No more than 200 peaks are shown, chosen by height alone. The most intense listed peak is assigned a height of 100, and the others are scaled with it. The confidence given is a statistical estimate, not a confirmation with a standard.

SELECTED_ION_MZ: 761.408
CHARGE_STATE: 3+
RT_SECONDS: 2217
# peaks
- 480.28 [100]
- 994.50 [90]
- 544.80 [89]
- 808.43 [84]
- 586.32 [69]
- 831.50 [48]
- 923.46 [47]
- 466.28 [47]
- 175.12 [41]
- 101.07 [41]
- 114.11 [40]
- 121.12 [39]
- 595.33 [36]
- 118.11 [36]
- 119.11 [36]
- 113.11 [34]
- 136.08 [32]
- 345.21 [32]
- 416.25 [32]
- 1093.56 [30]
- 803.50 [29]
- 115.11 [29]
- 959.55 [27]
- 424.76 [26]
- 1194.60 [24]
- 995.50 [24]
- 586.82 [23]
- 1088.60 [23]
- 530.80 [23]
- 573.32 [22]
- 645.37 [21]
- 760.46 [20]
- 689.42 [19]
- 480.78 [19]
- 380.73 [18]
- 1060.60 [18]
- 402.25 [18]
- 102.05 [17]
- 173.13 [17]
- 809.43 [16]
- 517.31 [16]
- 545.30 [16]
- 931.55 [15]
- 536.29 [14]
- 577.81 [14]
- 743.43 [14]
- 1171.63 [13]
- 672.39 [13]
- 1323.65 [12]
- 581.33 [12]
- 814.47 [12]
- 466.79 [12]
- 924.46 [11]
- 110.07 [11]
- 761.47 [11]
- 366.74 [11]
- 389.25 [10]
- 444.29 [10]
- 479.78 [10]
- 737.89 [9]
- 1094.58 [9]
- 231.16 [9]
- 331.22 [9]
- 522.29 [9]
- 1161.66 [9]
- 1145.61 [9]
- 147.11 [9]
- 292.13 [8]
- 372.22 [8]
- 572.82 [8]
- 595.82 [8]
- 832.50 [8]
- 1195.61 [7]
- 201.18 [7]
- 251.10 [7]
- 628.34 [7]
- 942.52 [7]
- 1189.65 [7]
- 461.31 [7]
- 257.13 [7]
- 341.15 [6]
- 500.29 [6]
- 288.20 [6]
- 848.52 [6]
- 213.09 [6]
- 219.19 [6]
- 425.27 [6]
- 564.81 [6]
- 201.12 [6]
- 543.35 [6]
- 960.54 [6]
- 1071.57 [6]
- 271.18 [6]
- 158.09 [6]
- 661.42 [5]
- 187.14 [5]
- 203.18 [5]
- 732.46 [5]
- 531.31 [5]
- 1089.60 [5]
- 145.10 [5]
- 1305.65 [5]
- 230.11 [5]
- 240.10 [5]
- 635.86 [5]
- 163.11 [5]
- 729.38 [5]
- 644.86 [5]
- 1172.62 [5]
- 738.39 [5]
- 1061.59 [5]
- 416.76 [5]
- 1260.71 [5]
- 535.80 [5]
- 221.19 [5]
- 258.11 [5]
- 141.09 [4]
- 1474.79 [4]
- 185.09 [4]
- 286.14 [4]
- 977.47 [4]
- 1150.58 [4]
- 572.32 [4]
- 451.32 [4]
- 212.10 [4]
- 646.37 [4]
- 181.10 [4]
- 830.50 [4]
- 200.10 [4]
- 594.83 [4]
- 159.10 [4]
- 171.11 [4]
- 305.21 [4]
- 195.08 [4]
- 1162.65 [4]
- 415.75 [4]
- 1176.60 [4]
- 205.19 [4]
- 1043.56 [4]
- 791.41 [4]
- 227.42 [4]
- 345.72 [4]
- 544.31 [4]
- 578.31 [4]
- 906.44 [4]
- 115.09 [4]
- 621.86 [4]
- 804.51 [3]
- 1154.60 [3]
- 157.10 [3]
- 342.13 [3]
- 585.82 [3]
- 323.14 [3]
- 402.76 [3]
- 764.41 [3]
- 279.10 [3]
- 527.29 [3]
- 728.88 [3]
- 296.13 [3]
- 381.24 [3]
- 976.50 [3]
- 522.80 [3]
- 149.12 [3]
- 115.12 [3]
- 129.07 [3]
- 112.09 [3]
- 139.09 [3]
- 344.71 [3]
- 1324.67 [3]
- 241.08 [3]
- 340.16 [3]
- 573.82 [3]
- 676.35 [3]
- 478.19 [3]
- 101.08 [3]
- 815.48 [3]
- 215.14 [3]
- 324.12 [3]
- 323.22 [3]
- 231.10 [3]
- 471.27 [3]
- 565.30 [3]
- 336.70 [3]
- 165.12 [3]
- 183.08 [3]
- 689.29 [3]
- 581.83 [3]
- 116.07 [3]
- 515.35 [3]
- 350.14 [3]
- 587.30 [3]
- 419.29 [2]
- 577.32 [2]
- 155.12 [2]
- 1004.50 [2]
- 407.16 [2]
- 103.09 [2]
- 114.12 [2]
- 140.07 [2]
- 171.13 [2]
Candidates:
1. (itraq8)-RVEAAQETVADYQQTIR (prob. 0.99)
Modifications: an iTRAQ 8-plex tag on the N-terminus; Monoisotopic mass: 2281.1969 Da; Matched intensity: 75%; Cleavages seen: 15 of 16; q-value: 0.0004
Peak labels:
101.07 Q immonium
102.05 E immonium
112.09 R-NH3 immonium
113.11 reporter
114.11 reporter
114.12 reporter
115.11 reporter
115.12 reporter
118.11 reporter
119.11 reporter
121.12 reporter
136.08 Y immonium
158.09 y1-NH3
171.11 int. VA
173.13 int. TV-CO
175.12 y1
187.14 int. TI-CO
200.10 int. AQ
201.12 int. TV
212.10 int. QT-H2O
213.09 int. ET-H2O
215.14 int. TI
230.11 int. QT
231.10 int. ET
231.16 b1^2+
240.10 int. QE-H2O
251.10 int. DY-CO
257.13 int. QQ
258.11 int. QE
271.18 y2-NH3
279.10 int. DY
286.14 int. VAD
288.20 y2
292.13 int. YQ
305.21 whole tag
336.70 b3-NH3^2+
345.21 b3^2+
345.72 b3^2+ M+1
372.22 y3-NH3
380.73 b4^2+
381.24 b4^2+ M+1
389.25 y3
407.16 int. DYQ
416.25 b5^2+
416.76 b5^2+ M+1
461.31 b1
478.19 int. ADYQ
480.28 b6^2+
480.78 b6^2+ M+1
500.29 y4-NH3
517.31 y4
535.80 b7-H2O^2+
536.29 b7-NH3^2+
543.35 b2-NH3
544.80 b7^2+
545.30 b7^2+ M+1
586.32 b8-H2O^2+
586.82 b8-H2O^2+ M+1
595.33 b8^2+
628.34 y5-NH3
635.86 b9-H2O^2+
644.86 b9^2+
645.37 y5
646.37 y5 M+1
661.42 a3
672.39 b3-NH3
689.42 b3
728.88 b11-H2O^2+
729.38 b11-NH3^2+
737.89 b11^2+
738.39 b11^2+ M+1
743.43 b4-NH3
791.41 y6-NH3
803.50 a5
804.51 a5 M+1
808.43 y6
809.43 y6 M+1
814.47 b5-NH3
815.48 b5-NH3 M+1
831.50 b5
832.50 b5 M+1
906.44 y7-NH3
923.46 y7
924.46 y7 M+1
942.52 b6-NH3
959.55 b6
976.50 y8-H2O
977.47 y8-NH3
994.50 y8
995.50 y8 M+1
1060.60 a7
1071.57 b7-NH3
1088.60 b7
1089.60 b7 M+1
1093.56 y9
1161.66 a8
1162.65 a8 M+1
1171.63 b8-H2O
1172.62 b8-NH3
1176.60 y10-H2O
1189.65 b8
1194.60 y10
1195.61 y10 M+1
1305.65 y11-H2O
1323.65 y11
1474.79 b11

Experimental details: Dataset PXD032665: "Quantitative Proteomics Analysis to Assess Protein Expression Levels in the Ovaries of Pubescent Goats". The sample was sourced from Capra hircus. Experimental condition: strain: Anhui white goat; material: ovary; itraq mix: prepubertal and pubertal ovaries. The digesting enzyme was trypsin. Instrument for these spectra: Q Exactive HF.